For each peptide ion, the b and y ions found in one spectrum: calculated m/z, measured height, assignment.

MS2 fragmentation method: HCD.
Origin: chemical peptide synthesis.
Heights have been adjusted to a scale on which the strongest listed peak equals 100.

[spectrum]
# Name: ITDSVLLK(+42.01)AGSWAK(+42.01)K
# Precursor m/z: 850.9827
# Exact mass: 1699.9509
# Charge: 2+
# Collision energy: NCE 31
#peak_mz  Abund  Annotation
147.113  13  y1
215.139  15  b2
317.218  43  y2
330.166  10  b3
388.255  29  y3
417.198  17  b4
516.266  33  b5
536.811  1  y9^2
574.335  18  y4
629.350  22  b6
661.367  18  y5
718.388  72  y6
742.435  6  b7
789.425  100  y7
912.540  3  b8
959.531  92  y8
983.577  3  b9
1040.599  1  b10
1072.615  73  y9
1185.699  84  y10
1284.767  9  y11
1371.799  6  y12
1486.826  8  y13
1587.874  3  y14

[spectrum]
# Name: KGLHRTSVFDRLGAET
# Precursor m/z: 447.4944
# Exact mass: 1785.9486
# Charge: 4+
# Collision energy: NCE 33
#peak_mz  Abund  Annotation
120.066  100  y1
186.124  3  b2
296.688  2  b5^2
299.208  2  b3
347.211  1  b6^2
390.727  4  b7^2
433.242  6  b11^3
436.267  2  b4
440.262  7  b8^2
470.937  3  b12^3
489.944  18  b13^3
513.623  35  b14^3
513.796  2  b9^2
556.637  27  b15^3
571.309  4  b10^2
649.360  1  b11^2
734.413  6  b13^2
769.931  5  b14^2

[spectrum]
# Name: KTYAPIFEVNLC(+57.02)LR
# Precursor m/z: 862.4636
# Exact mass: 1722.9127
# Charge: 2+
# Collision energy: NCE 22
#peak_mz  Abund  Annotation
230.150  9  b2
393.213  7  b3
448.234  4  y3
464.250  64  b4
630.842  16  y10^2
666.361  8  y11^2
674.387  11  b6
675.361  10  y5
774.429  10  y6
798.416  8  y13^2
821.456  8  b7
903.472  13  y7
1050.540  20  y8
1163.624  4  y9
1260.677  100  y10
1331.714  13  y11
1494.777  13  y12
1595.825  13  y13

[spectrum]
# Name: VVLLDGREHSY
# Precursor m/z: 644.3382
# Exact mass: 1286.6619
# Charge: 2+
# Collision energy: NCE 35
#peak_mz  Abund  Annotation
182.081  23  y1
199.144  100  b2
269.113  15  y2
312.228  30  b3
374.672  4  y6^2
406.172  6  y3
488.728  13  y8^2
510.285  6  b9^2
540.339  2  b5
545.270  41  y9^2
553.801  8  b10^2
594.804  14  y10^2
691.316  3  y5
748.337  51  y6
863.364  64  y7
882.504  9  b8
976.448  67  y8
1019.563  7  b9
1089.532  87  y9
1188.601  6  y10

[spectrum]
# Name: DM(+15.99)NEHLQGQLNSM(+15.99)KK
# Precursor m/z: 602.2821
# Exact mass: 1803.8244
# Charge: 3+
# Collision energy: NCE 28
#peak_mz  Abund  Annotation
147.113  8  y1
263.070  37  b2
275.208  6  y2
312.163  9  y5^2
322.111  3  b5^2
368.705  19  y6^2
377.113  8  b3
378.653  4  b6^2
422.243  4  y3
432.734  6  y7^2
442.682  30  b7^2
461.245  27  y8^2
471.193  10  b8^2
506.155  5  b4
509.275  24  y4
525.274  11  y9^2
535.222  29  b9^2
581.816  23  y10^2
591.764  9  b10^2
623.318  69  y5
643.214  14  b5
650.346  47  y11^2
692.302  5  b12^2
714.867  17  y12^2
736.402  52  y6
756.298  13  b6
771.888  100  y13^2
864.461  5  y7
884.357  19  b7
921.482  24  y8
941.378  10  b8
1069.437  18  b9

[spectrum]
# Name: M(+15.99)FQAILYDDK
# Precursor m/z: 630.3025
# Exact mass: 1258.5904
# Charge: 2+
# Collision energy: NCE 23
#peak_mz  Abund  Annotation
147.113  34  y1
262.140  26  y2
295.111  45  b2
377.167  30  y3
423.170  57  b3
483.251  28  y8^2
540.230  62  y4
607.291  38  b5
653.314  70  y5
720.375  13  b6
766.398  57  y6
837.435  100  y7
883.438  13  b7
965.494  83  y8

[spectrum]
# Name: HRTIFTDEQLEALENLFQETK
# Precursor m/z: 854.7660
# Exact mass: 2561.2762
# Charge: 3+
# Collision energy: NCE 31
#peak_mz  Abund  Annotation
147.113  10  y1
248.160  15  y2
294.167  6  b2
328.187  2  b5^2
377.203  11  y3
378.711  4  b6^2
395.215  4  b3
436.225  46  b7^2
500.746  34  b8^2
505.262  19  y4
508.299  13  b4
561.295  1  y9^2
564.775  100  b9^2
621.317  38  b10^2
652.330  36  y5
655.367  16  b5
685.839  47  b11^2
721.357  44  b12^2
756.415  8  b6
765.414  13  y6
777.899  9  b13^2
842.420  6  b14^2
846.428  2  y14^2
871.442  31  b7
879.457  26  y7
899.442  7  b15^2
955.984  8  b16^2
1000.485  33  b8
1008.500  36  y8
1029.518  1  b17^2
1084.542  2  y18^2
1121.584  22  y9
1128.543  29  b9
1192.621  29  y10
1241.627  7  b10
1321.663  21  y11
1370.670  6  b11
1434.747  7  y12
1441.707  5  b12

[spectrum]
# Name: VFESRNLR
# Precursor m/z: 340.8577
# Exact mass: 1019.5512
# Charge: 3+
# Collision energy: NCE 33
#peak_mz  Abund  Annotation
175.119  100  y1
288.203  24  y2
323.193  75  y5^2
387.714  33  y6^2
402.246  22  y3
461.249  95  y7^2

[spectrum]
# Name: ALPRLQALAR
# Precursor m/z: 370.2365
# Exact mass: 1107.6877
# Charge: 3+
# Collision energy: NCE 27
#peak_mz  Abund  Annotation
175.119  3  y1
185.128  4  b2
246.156  2  y2
359.240  2  y3
414.264  1  y7^2
430.277  2  y4
462.791  100  y8^2
671.420  2  y6
750.462  1  b7

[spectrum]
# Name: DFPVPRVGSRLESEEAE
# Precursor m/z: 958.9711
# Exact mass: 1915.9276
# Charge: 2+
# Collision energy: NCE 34
#peak_mz  Abund  Annotation
148.060  3  y1
219.098  2  y2
263.103  4  b2
360.155  7  b3
556.304  2  b10^2
677.367  3  b12^2
712.378  1  b6
729.863  6  y13^2
785.405  3  b14^2
827.923  11  y15^2
849.926  5  b15^2
885.444  2  b16^2
901.458  100  y16^2
1106.496  2  y10
1205.564  2  y11

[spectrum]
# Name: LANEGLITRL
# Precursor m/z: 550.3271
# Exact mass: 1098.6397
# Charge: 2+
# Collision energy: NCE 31
#peak_mz  Abund  Annotation
185.128  29  b2
288.203  6  y2
299.171  15  b3
389.251  24  y3
428.214  4  b4
458.267  2  y8^2
502.335  46  y4
615.419  22  y5
672.440  100  y6
801.483  37  y7
812.451  5  b8
915.526  83  y8
986.563  34  y9

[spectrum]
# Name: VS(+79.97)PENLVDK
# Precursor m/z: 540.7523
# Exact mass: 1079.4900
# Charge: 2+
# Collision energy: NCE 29
#peak_mz  Abund  Annotation
147.113  30  y1
262.140  32  y2
267.074  43  b2
361.208  18  y3
407.719  52  y7^2
474.292  10  y4
588.335  26  y5
717.378  37  y6
814.430  100  y7
981.429  10  y8

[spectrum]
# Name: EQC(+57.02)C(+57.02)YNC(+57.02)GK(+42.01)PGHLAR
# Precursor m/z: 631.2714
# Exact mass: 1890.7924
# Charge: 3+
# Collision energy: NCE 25
#peak_mz  Abund  Annotation
175.119  3  y1
246.156  4  y2
248.653  2  y4^2
258.108  11  b2
325.690  47  y6^2
359.240  3  y3
410.743  5  y7^2
418.139  3  b3
439.254  14  y8^2
496.299  2  y4
519.269  27  y9^2
553.320  3  y5
576.291  57  y10^2
650.373  70  y6
657.822  66  y11^2
737.838  77  y12^2
817.853  100  y13^2
820.479  2  y7
877.500  6  y8
1037.531  3  y9
1151.574  3  y10